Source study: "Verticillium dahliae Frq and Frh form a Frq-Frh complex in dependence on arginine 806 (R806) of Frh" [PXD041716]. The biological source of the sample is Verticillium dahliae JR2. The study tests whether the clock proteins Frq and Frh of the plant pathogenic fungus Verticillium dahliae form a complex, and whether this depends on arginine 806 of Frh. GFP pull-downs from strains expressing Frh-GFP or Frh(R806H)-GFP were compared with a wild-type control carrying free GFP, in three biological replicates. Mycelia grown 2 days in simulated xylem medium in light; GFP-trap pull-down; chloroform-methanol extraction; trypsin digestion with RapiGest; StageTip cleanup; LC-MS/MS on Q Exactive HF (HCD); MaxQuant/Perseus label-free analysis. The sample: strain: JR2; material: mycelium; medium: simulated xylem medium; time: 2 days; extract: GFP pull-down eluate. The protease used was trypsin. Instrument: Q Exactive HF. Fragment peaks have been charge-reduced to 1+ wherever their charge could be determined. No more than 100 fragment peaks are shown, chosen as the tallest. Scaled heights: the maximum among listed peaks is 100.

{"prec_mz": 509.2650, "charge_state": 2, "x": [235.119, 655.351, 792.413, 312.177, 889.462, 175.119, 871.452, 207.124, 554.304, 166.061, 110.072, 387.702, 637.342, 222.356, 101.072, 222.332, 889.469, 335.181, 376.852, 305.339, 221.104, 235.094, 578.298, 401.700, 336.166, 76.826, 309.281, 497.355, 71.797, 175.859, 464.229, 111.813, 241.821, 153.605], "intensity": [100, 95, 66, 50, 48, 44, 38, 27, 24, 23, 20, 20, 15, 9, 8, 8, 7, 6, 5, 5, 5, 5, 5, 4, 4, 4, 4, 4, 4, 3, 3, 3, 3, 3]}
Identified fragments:
* 175.12 = y1 +R
* 312.18 = y2 +H
* 554.30 = y4 +LE
* 655.35 = y5 +T
* 792.41 = y6 +H
* 889.46 = y7 +P
* 464.23 = b5
* 637.34 = y5-H2O
* 387.70 = y6-H2O++
* 871.45 = y7-H2O
* 101.07 = a2
* 207.12 = internal-PH-CO
* 235.12 = internal-PH
* 336.17 = internal-PHT
* 110.07 = imm. H
Peptide call: GAPHTLEHR 99%
Modifications: none
Monoisotopic mass: 1016.5152 Da
Bond coverage: 6 of 8
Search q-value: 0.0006
Protein's organism: Verticillium dahliae
Neutral mass: 1016.515 Da
Order taken from the database: G1-A2, L6-E7